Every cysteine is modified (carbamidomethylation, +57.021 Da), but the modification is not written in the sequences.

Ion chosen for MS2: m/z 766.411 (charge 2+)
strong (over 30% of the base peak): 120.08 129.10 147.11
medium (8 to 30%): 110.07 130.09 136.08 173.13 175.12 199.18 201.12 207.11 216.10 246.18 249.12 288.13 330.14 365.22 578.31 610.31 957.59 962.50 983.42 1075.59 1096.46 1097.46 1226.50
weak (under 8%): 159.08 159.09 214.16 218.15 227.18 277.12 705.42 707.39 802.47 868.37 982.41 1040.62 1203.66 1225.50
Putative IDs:
1. LSQQLCDVTLQVK, 0.99
Formula: C65H114N18O22S; Explained intensity: 27%; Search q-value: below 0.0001; Species: Homo sapiens; Residues whose order the peaks leave open: L1-S2, D7-Q11
Ion assignments: y1-18 at 129.10, y1 at 147.11, y8 at 962.50, y9 at 1075.59, y1-17 at 130.09, y2 at 246.18, b2 at 201.12, a2 at 173.13, y7 at 802.47

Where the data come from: Organism of origin: Homo sapiens. Conditions of this sample: material: integrin adhesion complexes from keratinocytes; time: 72 h culture; extract: DTBP-crosslinked integrin adhesion complex isolation, in-gel trypsin digestion. The protease used was trypsin. The instrument used was Q Exactive HF.